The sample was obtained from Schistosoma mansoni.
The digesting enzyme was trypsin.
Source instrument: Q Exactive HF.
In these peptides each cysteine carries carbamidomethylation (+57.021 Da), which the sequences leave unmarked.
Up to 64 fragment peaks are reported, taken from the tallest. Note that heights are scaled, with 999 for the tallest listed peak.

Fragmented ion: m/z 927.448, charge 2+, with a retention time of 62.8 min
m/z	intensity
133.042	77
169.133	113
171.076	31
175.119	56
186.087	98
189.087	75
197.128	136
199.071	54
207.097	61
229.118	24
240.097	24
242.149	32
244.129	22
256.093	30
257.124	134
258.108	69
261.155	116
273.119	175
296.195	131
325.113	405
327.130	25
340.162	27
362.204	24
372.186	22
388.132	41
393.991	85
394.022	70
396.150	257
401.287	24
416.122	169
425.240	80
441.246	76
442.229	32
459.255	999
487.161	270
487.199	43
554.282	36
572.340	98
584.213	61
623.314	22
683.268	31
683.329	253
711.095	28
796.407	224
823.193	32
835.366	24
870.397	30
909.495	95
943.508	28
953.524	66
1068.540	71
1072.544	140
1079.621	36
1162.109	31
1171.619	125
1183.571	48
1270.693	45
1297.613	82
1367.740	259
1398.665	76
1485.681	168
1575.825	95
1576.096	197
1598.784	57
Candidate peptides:
1. TN[-17.0265]GCAPVVEEEIIPTNK, 75%
What each peak is:
133.042	77	imm C(cam)
169.133	113	int. PV-CO
171.076	31	a(2)
175.119	56	?
186.087	98	?
189.087	75	?
197.128	136	int. PV
199.071	54	b(2)
207.097	61	?
229.118	24	int. VE
240.097	24	?
242.149	32	?
244.129	22	y(2)-NH3
256.093	30	b(3)
257.124	134	?
258.108	69	?
261.155	116	y(2)
273.119	175	?
296.195	131	int. PVV
325.113	405	?
327.130	25	?
340.162	27	?
362.204	24	y(3)
372.186	22	?
388.132	41	int. EEE
393.991	85	?
394.022	70	?
396.150	257	?
401.287	24	?
416.122	169	b(4)
425.240	80	int. PVVE
441.246	76	y(4)-H2O
442.229	32	y(4)-NH3
459.255	999	y(4)
487.161	270	b(5)
487.199	43	int. VEEE
554.282	36	int. PVVEE
572.340	98	y(5)
584.213	61	b(6)
623.314	22	?
683.268	31	?
683.329	253	?
711.095	28	?
796.407	224	?
823.193	32	?
835.366	24	?
870.397	30	?
909.495	95	?
943.508	28	y(8)
953.524	66	?
1068.540	71	?
1072.544	140	y(9)
1079.621	36	?
1162.109	31	?
1171.619	125	y(10)
1183.571	48	?
1270.693	45	y(11)
1297.613	82	?
1367.740	259	y(12)
1398.665	76	?
1485.681	168	?
1575.825	95	?
1576.096	197	?
1598.784	57	?